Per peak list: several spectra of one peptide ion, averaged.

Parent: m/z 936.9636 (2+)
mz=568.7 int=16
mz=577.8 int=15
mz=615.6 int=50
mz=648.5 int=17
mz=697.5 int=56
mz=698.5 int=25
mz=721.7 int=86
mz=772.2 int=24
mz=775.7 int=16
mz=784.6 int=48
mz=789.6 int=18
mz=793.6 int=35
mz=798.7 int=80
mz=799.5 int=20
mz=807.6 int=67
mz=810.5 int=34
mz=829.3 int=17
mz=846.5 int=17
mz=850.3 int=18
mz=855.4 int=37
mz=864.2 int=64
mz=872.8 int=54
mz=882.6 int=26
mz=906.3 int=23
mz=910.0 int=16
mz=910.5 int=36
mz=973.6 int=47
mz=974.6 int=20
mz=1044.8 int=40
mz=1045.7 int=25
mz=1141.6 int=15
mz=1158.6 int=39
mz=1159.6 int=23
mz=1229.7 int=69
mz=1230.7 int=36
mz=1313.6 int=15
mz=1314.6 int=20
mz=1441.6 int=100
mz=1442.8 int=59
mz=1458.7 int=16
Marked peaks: 697.5 -> y6; 810.5 -> y7 +I; 973.6 -> y8 +Y; 1044.8 -> y9 +A; 1158.6 -> y10 +N; 1229.7 -> y11 +A; 615.6 -> y11++; 1441.6 -> y13 +PD; 721.7 -> y13++; 772.2 -> y14++ +T; 872.8 -> y16++ +SN; 829.3 -> b8; 807.6 -> b15++; 1141.6 -> y10-NH3; 1314.6 -> b12-H2O; 1458.7 -> b14-H2O; 698.5 -> y6 iso1; 974.6 -> y8 iso1; 1045.7 -> y9 iso1; 1230.7 -> y11 iso1
Putative peptide: ESNTPDANAYIRSGHIK
How sure: almost certain
Could also be: none
Chemical formula: C79H125N25O28; Calculated monoisotopic mass: 1871.9126 Da; Cleavages seen: 10 of 16; From protein: Carbamoyl phosphate synthase arginine-specific large chain, mitochondrial (arg4, O94313); Residues: 63-79; Protein's organism: Schizosaccharomyces pombe; Residues whose order the peaks leave open: S2-N3, P5-D6, R12-H15, I16-K17

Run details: The analysed material came from Schizosaccharomyces pombe. The peptide ions were fragmented by CID. Fragments were measured at unit resolution, so match them within 0.5 m/z.